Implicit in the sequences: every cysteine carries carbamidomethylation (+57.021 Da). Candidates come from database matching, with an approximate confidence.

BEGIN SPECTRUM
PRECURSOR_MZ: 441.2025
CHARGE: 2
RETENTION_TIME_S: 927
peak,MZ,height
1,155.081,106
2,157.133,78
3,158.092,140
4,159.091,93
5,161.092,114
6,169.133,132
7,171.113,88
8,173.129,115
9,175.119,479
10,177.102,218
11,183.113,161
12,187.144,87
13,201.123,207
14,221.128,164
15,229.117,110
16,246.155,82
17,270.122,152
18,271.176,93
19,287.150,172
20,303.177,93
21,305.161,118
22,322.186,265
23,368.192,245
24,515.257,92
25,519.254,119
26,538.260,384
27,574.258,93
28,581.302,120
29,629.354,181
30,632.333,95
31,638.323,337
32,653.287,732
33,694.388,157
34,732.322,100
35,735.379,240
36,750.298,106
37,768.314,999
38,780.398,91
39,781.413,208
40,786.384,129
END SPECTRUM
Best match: LDDSEFR
Confidence in the match: 0.99
Alternatives: none in contention
Modified residues: none
Calculated monoisotopic mass: 880.3927 Da
Precursor mass error: -2.5 ppm
Share of listed intensity explained: 46%
Cleavages seen: 5 of 6
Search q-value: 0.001
Precursor neutral mass: 880.390 Da
Annotation: y1-NH3 at 158.092, y1 at 175.119, a2 at 201.123, b2 at 229.117, y2-NH3 at 305.161, y2 at 322.186, y4 at 538.260, y5 at 653.287, y6-H2O at 750.298, y6 at 768.314

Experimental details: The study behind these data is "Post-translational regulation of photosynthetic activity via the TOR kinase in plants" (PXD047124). The sample comes from Nicotiana benthamiana. Sample conditions: material: leaf; treatment: vehicle (DMSO). Protein digestion was performed with trypsin. Acquisition details: instrument Q Exactive, fragmentation HCD.